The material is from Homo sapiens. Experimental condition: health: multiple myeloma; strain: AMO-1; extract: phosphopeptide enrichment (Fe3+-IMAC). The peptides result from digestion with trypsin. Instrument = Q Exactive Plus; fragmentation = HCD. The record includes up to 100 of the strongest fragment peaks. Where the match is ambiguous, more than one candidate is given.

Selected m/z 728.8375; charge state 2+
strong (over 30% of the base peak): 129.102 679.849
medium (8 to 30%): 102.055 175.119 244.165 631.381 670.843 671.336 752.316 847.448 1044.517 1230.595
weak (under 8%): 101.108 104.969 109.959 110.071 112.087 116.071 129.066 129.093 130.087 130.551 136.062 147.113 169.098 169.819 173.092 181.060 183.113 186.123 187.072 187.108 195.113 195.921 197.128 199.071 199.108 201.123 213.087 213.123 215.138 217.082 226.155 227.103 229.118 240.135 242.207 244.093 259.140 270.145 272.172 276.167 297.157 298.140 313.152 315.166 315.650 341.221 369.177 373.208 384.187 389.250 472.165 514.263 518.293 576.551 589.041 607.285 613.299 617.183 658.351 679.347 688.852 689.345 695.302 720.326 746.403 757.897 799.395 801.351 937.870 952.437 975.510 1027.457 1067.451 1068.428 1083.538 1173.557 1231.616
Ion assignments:
  101.108 a1
  102.055 imm(E)
  112.087 imm(R-17)
  169.098 b2-17
  175.119 y1
  186.123 b2
  187.072 internal GE
  197.128 internal IT-18
  199.071 internal TD-18
  201.123 internal DI-28
  215.138 internal IT
  217.082 internal TD
  229.118 internal DI
  259.140 y2-17
  276.167 y2
  297.157 b3-18
  298.140 b3-17
  315.166 b3
  384.187 b4-98
  389.250 y3
  518.293 y4
  613.299 b6-98
  631.381 y5
  679.849 parent-98^2
  720.326 parent-17^2
  746.403 y6
  847.448 y7
  975.510 y8
  1044.517 y9-98
  1068.428 b9
  1083.538 b10-98
  1173.557 y10-98
  1230.595 y11-98
Call: KGES(+79.97)QTDIEITR
Confidence: confident, 99%
Modifications: phosphorylation on S4; Theoretical neutral mass: 1455.6607 Da; Matched intensity: 53%; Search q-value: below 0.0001; Organism: Homo sapiens; Precursor neutral mass: 1455.660 Da; Order not shown by the fragments: K1-G2